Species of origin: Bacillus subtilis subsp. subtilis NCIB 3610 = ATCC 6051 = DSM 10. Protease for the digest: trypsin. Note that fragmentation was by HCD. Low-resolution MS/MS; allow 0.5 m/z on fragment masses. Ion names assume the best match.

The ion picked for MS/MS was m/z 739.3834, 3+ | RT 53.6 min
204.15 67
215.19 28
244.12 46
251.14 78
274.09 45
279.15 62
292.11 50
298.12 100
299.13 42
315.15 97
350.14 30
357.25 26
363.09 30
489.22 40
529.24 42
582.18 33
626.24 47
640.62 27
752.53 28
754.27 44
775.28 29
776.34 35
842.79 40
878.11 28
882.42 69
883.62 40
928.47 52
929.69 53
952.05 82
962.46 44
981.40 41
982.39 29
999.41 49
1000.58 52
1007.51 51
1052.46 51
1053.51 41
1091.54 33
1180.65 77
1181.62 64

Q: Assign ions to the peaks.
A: 315.15: b2, 357.25: y3-H2O, 489.22: y4, 626.24: y5, 640.62: y11++, 752.53: y13-NH3++, 754.27: y6, 842.79: y14++, 878.11: y15++, 882.42: y7, 981.40: y8, 982.39: y8 13C, 1052.46: y9, 1053.51: y9 13C, 1180.65: y10, 1181.62: y10 13C

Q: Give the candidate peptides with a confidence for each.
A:
- WQFAYQLVQAVQQHNLSR, confident, 99%

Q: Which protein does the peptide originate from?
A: ESX secretion system protein YukC (yukC, P71070), residues 87 to 104.